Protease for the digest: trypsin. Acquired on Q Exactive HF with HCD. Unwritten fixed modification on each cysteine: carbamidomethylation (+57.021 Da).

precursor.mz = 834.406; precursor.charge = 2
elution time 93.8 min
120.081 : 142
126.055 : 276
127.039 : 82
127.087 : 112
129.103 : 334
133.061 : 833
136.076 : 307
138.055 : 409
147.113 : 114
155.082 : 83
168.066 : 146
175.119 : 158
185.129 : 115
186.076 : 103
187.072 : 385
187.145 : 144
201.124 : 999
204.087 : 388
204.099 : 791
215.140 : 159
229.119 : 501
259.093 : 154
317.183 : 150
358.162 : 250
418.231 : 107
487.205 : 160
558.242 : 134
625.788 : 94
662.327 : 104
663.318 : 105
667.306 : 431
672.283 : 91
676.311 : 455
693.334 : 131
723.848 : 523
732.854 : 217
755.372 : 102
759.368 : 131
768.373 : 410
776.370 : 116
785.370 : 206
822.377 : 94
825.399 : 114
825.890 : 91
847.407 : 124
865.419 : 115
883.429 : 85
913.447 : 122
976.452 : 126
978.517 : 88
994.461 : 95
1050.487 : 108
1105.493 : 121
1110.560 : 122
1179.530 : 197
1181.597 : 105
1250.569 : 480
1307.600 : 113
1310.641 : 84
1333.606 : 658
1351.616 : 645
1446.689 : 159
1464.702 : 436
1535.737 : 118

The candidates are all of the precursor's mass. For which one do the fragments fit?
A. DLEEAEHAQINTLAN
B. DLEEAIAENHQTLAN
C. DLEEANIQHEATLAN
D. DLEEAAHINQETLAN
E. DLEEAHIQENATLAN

The peptide is DLEEANIQHEATLAN (C). b and y ions matched in the spectrum: 19 for A, 19 for B, 25 for C, 19 for D and 20 for E.

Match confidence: secure, 99%
Assignments: 133.061 = y(1) +N, 204.099 = y(2) +A, 317.183 = y(3) +L, 418.231 = y(4) +T, 755.372 = y(7) +HEA, 883.429 = y(8) +Q, 1110.560 = y(10) +NI, 1181.597 = y(11) +A, 1310.641 = y(12) +E, 229.119 = b(2) +DL, 358.162 = b(3) +E, 487.205 = b(4) +E, 558.242 = b(5) +A, 672.283 = b(6) +N, 785.370 = b(7) +I, 1050.487 = b(9) +QH, 1179.530 = b(10) +E, 1250.569 = b(11) +A, 625.788 = b(11)²⁺, 1351.616 = b(12) +T, 676.311 = b(12)²⁺, 1464.702 = b(13) +L, 732.854 = b(13)²⁺, 1535.737 = b(14) +A, 768.373 = b(14)²⁺, 187.072 = y(2)-NH3, 865.419 = y(8)-H2O, 1333.606 = b(12)-H2O, 667.306 = b(12)-H2O²⁺, 1446.689 = b(13)-H2O, 723.848 = b(13)-H2O²⁺, 759.368 = b(14)-H2O²⁺, 201.124 = a(2), 825.399 = prec-H2O²⁺, 825.890 = prec-NH3²⁺, 185.129 = int. LA, 187.145 = int. TL-CO, 215.140 = int. TL, 259.093 = int. EE